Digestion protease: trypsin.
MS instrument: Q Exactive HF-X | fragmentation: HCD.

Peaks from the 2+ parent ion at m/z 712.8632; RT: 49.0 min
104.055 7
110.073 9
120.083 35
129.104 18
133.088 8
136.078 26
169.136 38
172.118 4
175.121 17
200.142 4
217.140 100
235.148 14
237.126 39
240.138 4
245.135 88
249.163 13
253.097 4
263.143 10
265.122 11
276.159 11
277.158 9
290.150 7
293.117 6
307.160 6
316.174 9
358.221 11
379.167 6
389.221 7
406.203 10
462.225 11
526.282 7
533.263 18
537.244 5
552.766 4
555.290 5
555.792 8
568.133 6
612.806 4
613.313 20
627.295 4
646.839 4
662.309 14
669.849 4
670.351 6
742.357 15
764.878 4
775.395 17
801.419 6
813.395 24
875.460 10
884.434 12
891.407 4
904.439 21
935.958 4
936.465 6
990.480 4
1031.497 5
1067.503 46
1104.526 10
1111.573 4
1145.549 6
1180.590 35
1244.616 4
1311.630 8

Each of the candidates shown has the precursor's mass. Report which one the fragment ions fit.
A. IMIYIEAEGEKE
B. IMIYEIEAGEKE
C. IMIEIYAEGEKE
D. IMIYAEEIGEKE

Answer: B

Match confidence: 0.99
Assigned peaks: 276.159 -> y2 | 462.225 -> y4 | 533.263 -> y5 | 662.309 -> y6 | 775.395 -> y7 | 904.439 -> y8 | 1067.503 -> y9 | 1180.590 -> y10 | 1311.630 -> y11 | 245.135 -> b2 | 358.221 -> b3 | 217.140 -> a2 | 249.163 -> int(IY-CO) | 265.122 -> int(YE-CO) | 277.158 -> int(IY) | 293.117 -> int(YE) | 406.203 -> int(IYE) | 537.244 -> int(MIYE) | 104.055 -> immonium M | 136.078 -> immonium Y